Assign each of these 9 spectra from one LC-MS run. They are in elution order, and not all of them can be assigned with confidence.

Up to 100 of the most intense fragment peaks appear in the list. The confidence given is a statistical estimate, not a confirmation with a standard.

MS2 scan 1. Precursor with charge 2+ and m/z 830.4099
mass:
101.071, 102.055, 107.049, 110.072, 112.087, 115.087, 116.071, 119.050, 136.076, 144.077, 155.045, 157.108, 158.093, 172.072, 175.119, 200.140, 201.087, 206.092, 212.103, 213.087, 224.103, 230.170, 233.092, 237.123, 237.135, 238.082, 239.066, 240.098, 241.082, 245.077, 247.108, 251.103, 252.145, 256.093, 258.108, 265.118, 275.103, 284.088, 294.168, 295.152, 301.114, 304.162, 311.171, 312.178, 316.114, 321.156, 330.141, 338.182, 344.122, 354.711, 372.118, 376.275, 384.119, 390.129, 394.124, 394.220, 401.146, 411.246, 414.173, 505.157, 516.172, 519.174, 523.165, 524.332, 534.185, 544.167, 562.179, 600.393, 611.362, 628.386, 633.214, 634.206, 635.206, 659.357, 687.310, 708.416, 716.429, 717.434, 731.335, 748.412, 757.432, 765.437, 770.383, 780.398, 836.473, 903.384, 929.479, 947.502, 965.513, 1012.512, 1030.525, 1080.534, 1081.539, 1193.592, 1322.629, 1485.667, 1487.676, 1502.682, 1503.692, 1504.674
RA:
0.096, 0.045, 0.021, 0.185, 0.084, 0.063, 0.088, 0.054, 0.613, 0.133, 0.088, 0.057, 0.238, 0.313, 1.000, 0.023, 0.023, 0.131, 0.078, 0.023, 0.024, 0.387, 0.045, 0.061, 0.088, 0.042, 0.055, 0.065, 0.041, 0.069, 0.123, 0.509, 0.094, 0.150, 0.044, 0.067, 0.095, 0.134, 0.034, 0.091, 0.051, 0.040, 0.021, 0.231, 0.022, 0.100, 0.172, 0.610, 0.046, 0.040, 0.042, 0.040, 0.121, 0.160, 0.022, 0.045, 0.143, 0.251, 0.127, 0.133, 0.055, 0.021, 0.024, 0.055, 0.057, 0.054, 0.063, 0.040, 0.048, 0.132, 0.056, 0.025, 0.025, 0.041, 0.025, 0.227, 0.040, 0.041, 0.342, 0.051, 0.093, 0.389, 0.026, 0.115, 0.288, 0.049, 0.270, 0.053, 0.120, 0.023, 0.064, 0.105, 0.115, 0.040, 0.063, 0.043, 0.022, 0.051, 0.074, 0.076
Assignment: (tmt)-GLK(succ)EGDTYEYR [90%]
Annotated peaks: {"102.055": "imm E", "112.087": "imm R-NH3", "136.076": "imm Y", "157.108": "y1-H2O", "158.093": "y1-NH3", "175.119": "y1", "230.170": "tag ion", "321.156": "y2-NH3", "338.182": "y2", "600.393": "a3", "611.362": "b3-NH3", "628.386": "b3", "687.310": "y10++", "731.335": "y5", "757.432": "b4", "903.384": "y7", "929.479": "b6", "1012.512": "b7-H2O", "1030.525": "b7", "1193.592": "b8", "1322.629": "b9"}

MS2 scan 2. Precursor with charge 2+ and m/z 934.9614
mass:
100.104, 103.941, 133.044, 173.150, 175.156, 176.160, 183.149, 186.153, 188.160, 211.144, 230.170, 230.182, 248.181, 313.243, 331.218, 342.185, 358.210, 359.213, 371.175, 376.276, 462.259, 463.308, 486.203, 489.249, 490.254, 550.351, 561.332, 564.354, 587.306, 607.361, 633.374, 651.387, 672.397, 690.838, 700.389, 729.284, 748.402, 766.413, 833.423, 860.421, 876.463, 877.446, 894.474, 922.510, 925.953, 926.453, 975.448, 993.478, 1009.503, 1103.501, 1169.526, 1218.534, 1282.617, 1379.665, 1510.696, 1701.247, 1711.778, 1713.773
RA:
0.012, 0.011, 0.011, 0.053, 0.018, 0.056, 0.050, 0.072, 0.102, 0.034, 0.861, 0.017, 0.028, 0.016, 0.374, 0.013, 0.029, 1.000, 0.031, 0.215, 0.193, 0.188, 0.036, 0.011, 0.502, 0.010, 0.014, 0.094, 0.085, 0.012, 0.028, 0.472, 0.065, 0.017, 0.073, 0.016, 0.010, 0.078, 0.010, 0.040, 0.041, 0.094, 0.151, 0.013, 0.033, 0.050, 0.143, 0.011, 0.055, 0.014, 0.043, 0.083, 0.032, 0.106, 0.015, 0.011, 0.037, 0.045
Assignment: (tmt)-EMPLC(cam)DQDSTSK(tmt) [99%]
Annotated peaks: {"133.044": "imm C(cam)", "183.149": "internal PL-CO", "211.144": "internal PL", "230.170": "tag ion", "331.218": "a1", "342.185": "internal MPL", "359.213": "b1", "371.175": "internal PLC(cam)", "376.276": "y1", "462.259": "a2", "463.308": "y2", "486.203": "internal PLC(cam)D", "490.254": "b2", "564.354": "y3", "587.306": "b3", "633.374": "y4-H2O", "651.387": "y4", "672.397": "a4", "700.389": "b4", "729.284": "internal PLC(cam)DQD", "748.402": "y5-H2O", "766.413": "y5", "860.421": "b5", "876.463": "y6-H2O", "877.446": "y6-NH3", "894.474": "y6", "925.953": "parent-H2O++", "926.453": "parent-NH3++", "975.448": "b6", "1009.503": "y7", "1103.501": "b7", "1169.526": "y8", "1218.534": "b8", "1282.617": "y9", "1379.665": "y10", "1510.696": "y11"}

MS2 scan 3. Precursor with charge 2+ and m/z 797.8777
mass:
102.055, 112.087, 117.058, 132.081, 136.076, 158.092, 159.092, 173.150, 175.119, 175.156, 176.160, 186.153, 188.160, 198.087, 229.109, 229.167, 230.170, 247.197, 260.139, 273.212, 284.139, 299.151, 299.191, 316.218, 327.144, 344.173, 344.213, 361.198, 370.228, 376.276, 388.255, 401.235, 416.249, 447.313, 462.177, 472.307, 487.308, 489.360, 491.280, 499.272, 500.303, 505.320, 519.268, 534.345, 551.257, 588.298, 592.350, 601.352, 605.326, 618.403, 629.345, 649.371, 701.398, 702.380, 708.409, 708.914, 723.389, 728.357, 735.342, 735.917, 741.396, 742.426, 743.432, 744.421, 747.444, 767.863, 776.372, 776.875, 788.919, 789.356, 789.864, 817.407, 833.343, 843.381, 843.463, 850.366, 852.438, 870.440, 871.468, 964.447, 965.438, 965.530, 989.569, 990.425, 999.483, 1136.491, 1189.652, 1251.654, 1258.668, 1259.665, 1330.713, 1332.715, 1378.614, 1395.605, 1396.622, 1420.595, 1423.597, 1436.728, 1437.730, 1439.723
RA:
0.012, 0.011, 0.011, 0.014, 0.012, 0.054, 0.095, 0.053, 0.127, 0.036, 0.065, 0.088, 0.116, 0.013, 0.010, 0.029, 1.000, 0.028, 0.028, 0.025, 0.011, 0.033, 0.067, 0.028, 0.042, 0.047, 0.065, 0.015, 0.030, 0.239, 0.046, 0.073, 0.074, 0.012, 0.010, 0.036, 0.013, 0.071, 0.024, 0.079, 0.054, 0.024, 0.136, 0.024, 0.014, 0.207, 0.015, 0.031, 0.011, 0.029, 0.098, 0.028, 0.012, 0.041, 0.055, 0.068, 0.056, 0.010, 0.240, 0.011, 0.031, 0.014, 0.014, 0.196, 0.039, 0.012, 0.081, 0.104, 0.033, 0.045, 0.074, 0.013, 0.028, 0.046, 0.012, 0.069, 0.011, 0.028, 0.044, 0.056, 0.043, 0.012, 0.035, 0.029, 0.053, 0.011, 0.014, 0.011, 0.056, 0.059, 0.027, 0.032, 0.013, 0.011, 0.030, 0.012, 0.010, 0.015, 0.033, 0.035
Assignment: (tmt)-WGDRDSEGTWR at M+1 [90%]
Annotated peaks: {"102.055": "imm E", "112.087": "imm R-NH3", "158.092": "y1-NH3", "159.092": "imm W", "175.119": "y1", "230.170": "tag ion", "344.173": "y2-NH3", "361.198": "y2", "388.255": "a1", "416.249": "b1", "519.268": "y4", "588.298": "b3", "735.342": "y6", "833.343": "y7-NH3", "850.366": "y7"}

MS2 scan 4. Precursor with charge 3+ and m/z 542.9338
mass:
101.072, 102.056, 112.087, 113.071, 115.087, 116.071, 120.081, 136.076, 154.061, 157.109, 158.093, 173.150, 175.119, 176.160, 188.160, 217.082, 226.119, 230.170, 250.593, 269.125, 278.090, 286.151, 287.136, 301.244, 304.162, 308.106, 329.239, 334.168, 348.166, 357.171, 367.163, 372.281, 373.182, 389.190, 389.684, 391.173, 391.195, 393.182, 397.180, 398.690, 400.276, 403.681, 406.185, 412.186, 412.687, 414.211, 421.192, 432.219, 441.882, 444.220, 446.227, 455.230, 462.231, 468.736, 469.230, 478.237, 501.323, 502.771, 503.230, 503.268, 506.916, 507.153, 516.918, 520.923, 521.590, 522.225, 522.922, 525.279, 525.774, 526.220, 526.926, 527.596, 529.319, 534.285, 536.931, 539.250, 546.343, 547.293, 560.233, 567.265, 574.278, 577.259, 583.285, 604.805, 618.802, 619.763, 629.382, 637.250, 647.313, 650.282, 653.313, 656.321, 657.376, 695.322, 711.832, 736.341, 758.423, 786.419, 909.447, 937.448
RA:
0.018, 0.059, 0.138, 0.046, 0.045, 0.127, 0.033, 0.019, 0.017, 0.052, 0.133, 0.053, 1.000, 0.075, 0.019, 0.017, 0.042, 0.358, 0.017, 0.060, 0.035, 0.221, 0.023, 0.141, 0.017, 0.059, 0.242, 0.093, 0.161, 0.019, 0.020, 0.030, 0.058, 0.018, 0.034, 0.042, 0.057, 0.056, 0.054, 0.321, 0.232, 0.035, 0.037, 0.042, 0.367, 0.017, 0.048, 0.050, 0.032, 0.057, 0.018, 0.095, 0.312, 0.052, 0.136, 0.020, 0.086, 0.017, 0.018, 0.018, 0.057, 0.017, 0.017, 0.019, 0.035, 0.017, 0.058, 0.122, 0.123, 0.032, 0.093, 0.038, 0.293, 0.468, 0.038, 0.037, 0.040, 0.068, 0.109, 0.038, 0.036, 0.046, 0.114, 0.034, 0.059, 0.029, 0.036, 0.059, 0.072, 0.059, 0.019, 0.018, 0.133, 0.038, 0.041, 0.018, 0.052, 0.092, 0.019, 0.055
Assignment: unassigned

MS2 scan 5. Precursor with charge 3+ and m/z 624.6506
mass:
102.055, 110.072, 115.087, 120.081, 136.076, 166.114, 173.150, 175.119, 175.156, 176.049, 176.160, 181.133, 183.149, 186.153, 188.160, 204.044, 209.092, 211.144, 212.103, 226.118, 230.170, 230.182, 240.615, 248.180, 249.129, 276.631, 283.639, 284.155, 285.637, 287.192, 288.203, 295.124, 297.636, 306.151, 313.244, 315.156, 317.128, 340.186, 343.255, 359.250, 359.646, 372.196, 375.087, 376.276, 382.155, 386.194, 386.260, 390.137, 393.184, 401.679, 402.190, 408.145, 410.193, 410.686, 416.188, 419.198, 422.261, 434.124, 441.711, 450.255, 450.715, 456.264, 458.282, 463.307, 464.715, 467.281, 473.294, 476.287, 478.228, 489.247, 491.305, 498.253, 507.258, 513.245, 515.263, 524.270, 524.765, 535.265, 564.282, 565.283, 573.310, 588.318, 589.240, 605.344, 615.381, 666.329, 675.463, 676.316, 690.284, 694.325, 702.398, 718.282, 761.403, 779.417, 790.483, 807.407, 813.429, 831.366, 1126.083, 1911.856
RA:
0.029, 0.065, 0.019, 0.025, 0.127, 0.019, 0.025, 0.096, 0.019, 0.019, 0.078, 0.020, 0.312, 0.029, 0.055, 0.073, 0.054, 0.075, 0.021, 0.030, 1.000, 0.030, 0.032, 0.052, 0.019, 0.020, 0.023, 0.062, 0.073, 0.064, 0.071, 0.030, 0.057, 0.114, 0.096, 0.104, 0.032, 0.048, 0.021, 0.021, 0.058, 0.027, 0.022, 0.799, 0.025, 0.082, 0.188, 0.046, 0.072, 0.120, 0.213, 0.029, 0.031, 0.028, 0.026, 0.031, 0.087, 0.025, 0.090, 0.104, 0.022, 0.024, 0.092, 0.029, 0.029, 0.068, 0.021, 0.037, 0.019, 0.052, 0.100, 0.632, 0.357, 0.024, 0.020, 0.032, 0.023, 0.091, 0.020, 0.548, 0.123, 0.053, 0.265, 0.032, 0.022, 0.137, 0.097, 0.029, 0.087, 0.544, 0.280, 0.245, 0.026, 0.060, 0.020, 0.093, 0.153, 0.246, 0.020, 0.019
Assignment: (tmt)-GYDEIPLEPNDK(tmt) with an aluminium ion in place of three protons (+23.958 Da); the site is not settled [90%]
Annotated peaks: {"102.055": "imm E", "136.076": "imm Y", "230.170": "tag ion", "287.192": "b1", "340.186": "internal EIP", "359.250": "y1-NH3", "376.276": "y1", "422.261": "a2", "450.255": "b2", "473.294": "y2-H2O", "491.305": "y2", "588.318": "y3-NH3", "589.240": "b3", "605.344": "y3", "690.284": "a4", "702.398": "y4", "718.282": "b4", "813.429": "y5-H2O", "831.366": "b5"}

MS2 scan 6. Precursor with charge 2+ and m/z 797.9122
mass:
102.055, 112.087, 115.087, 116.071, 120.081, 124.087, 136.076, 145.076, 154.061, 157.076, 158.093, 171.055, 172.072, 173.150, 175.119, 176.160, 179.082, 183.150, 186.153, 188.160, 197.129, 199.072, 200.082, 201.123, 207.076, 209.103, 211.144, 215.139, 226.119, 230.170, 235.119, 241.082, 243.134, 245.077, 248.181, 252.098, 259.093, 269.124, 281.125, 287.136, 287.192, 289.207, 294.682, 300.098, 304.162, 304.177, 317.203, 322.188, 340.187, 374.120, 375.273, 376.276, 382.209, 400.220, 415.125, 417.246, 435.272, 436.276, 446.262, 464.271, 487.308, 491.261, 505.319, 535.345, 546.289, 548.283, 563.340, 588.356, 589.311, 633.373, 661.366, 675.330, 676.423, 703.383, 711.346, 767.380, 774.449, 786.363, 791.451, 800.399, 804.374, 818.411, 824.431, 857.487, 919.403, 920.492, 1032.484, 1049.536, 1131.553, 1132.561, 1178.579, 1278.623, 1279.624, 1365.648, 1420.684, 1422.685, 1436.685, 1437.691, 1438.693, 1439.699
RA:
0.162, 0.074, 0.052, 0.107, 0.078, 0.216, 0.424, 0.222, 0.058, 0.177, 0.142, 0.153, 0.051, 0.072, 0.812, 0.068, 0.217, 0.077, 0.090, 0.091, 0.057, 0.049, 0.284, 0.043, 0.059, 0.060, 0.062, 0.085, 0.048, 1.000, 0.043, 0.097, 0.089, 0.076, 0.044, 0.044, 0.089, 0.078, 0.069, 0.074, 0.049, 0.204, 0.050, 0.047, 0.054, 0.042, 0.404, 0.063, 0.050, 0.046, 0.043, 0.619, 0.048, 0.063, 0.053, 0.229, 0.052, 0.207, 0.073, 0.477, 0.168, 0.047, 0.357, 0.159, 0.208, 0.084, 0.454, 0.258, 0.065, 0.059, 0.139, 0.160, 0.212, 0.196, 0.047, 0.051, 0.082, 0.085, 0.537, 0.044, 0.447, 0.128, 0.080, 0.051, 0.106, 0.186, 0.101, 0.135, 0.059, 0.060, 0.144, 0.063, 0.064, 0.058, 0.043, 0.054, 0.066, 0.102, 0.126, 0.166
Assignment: (tmt)-SFVLDEEELER [99%]
Annotated peaks: {"102.055": "imm E", "112.087": "imm R-NH3", "120.081": "imm F", "158.093": "y1-NH3", "175.119": "y1", "215.139": "internal EL-CO", "230.170": "tag ion", "241.082": "internal EE-H2O", "243.134": "internal EL", "245.077": "internal DE", "259.093": "internal EE", "287.136": "y2-NH3", "289.207": "a1", "304.162": "y2", "317.203": "b1", "374.120": "internal DEE", "400.220": "y3-NH3", "417.246": "y3", "436.276": "a2", "446.262": "b2-H2O", "464.271": "b2", "535.345": "a3", "546.289": "y4", "563.340": "b3", "675.330": "y5", "676.423": "b4", "786.363": "y6-H2O", "791.451": "b5", "804.374": "y6", "919.403": "y7", "920.492": "b6", "1032.484": "y8", "1049.536": "b7", "1131.553": "y9", "1132.561": "y9 iso1", "1178.579": "b8", "1278.623": "y10", "1279.624": "y10 iso1"}

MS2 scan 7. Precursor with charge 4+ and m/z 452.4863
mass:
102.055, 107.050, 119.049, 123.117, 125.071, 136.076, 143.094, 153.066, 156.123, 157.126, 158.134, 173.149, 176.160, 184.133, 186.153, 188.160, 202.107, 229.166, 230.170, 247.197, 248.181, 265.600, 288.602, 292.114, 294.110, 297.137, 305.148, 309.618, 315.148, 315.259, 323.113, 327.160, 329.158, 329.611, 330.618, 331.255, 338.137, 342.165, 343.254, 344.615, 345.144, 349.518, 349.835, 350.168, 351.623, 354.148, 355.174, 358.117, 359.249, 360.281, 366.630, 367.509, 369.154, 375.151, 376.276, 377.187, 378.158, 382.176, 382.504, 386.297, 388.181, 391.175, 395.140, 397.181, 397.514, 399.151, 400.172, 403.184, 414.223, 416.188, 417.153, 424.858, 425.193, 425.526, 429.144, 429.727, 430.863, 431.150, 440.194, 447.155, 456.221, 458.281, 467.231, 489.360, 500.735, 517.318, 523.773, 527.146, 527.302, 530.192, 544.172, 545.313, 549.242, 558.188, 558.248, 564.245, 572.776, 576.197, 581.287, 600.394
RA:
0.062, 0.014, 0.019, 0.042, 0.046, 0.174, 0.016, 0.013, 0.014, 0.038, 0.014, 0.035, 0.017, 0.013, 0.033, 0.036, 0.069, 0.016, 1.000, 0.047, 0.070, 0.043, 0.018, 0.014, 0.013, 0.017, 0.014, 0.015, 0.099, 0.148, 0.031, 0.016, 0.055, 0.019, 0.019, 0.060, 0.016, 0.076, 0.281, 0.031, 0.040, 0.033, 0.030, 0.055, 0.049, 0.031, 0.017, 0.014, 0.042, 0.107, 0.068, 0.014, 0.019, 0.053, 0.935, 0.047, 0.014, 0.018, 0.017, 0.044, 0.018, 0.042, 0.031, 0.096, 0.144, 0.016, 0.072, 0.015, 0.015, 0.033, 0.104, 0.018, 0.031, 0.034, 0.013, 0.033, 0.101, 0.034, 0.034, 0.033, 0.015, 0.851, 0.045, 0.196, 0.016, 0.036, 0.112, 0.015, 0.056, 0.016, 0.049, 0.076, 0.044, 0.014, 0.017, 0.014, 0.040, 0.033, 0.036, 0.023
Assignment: (tmt)-LDSTDIYNELK(tmt) with a calcium ion in place of two protons (+37.947 Da); the site is not settled [90%]
Annotated peaks: {"136.076": "imm Y", "230.170": "tag ion", "315.259": "a1", "343.254": "b1", "359.249": "y1-NH3", "376.276": "y1", "377.187": "y4-NH3++", "458.281": "b2", "467.231": "y5++", "489.360": "y2", "517.318": "a3", "523.773": "y6++", "527.302": "b3-H2O", "545.313": "b3", "558.188": "internal IYNE(ca)", "572.776": "y7-NH3++", "581.287": "y7++"}

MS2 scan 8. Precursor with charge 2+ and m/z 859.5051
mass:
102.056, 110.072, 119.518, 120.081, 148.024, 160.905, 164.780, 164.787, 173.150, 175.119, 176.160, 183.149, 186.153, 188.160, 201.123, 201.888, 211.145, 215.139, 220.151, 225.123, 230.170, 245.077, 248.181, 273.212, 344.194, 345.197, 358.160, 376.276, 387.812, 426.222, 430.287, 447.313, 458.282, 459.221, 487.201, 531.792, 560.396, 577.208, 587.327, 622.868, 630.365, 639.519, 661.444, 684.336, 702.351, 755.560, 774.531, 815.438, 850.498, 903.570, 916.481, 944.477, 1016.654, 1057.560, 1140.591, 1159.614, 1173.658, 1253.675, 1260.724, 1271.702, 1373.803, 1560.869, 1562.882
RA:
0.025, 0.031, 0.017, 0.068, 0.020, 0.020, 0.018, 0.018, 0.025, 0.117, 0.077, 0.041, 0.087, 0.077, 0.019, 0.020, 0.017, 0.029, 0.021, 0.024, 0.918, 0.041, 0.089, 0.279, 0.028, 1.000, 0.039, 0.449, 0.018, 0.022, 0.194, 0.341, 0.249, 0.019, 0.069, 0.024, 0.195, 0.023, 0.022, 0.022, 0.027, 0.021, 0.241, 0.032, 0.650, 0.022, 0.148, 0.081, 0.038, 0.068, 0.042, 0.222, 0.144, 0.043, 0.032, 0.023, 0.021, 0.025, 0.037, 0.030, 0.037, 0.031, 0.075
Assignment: unidentified

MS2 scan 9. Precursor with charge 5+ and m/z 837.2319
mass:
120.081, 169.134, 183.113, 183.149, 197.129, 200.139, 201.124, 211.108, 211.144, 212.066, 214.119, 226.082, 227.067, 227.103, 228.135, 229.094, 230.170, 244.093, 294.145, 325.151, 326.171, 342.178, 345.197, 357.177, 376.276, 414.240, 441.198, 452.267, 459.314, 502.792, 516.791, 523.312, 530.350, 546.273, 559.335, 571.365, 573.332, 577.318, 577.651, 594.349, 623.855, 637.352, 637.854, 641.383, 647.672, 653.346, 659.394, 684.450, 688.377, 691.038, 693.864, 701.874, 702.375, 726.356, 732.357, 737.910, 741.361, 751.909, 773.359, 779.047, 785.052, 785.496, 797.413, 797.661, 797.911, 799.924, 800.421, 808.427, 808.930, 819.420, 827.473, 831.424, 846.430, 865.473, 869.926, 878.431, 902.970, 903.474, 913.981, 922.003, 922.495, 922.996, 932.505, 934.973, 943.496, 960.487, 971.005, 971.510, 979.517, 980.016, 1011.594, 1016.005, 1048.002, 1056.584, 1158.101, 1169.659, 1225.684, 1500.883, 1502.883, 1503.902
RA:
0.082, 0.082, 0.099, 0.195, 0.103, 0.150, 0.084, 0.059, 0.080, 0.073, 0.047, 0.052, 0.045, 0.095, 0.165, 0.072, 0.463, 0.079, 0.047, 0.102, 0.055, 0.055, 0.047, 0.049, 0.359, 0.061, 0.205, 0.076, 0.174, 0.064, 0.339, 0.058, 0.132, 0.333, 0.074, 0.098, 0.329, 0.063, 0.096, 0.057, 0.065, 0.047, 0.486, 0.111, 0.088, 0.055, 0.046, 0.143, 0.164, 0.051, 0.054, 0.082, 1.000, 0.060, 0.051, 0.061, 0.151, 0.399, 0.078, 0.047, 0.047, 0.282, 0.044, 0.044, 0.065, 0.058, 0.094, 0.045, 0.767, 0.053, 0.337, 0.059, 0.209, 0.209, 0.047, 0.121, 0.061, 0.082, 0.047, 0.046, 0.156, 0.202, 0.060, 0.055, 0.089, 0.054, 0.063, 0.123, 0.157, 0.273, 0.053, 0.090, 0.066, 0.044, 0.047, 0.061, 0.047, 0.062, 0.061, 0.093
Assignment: (tmt)-SNDK(tmt)ELEEVNLNNIQDIPIPVLSDLC(cam)EAM(ox)K(tmt) plus a calcium ion in place of two protons (+37.947 Da), site not determined [90%]
Annotated peaks: {"169.134": "internal PV-CO", "183.113": "internal LS-H2O", "183.149": "internal IP-CO", "197.129": "internal PV", "200.139": "internal NL-CO", "201.124": "internal LS", "211.144": "internal IP", "214.119": "internal VN", "228.135": "internal NL", "229.094": "internal NN", "230.170": "tag ion", "244.093": "internal QD", "326.171": "internal DIP", "342.178": "internal NLN", "357.177": "internal IQD", "376.276": "y1", "452.267": "b4++", "459.314": "y2-CH4SO", "516.791": "b5++", "523.312": "y2", "530.350": "y3-CH4SO", "546.273": "b3", "573.332": "b6++", "577.318": "y3-NH3", "594.349": "y3", "637.854": "b7++", "659.394": "y4-CH4SO", "693.864": "b8-NH3++", "702.375": "b8++", "741.361": "y11-CH4SO++", "751.909": "b9++", "773.359": "y11++", "799.924": "b10-H2O++", "800.421": "b10-NH3++", "808.930": "b10++", "819.420": "y5-CH4SO", "846.430": "y13-CH4SO++", "865.473": "b11++", "869.926": "y13-NH3++", "878.431": "y13++", "902.970": "y14-CH4SO++", "903.474": "y14-CH4SO++ iso1", "913.981": "b12-NH3++", "922.495": "b12++", "922.996": "b12++ iso1", "932.505": "y6-CH4SO", "934.973": "y14++", "971.005": "b13-NH3++", "971.510": "b13-NH3++ iso1", "979.517": "b13++", "980.016": "b13++ iso1", "1048.002": "y16-NH3++"}

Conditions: Source species: Mus musculus. Sample details: strain: C57BL/6 background; material: tibialis anterior muscle; health: mixed: healthy and Duchenne muscular dystrophy models; time: 80 weeks of age; multiplexed genotypes: wild type, mdx, mdx52 (3 mice each); fraction: IEF fraction 15. Digestion of the proteins employed trypsin. The measurements used Q Exactive as the mass spectrometer and HCD for fragmentation.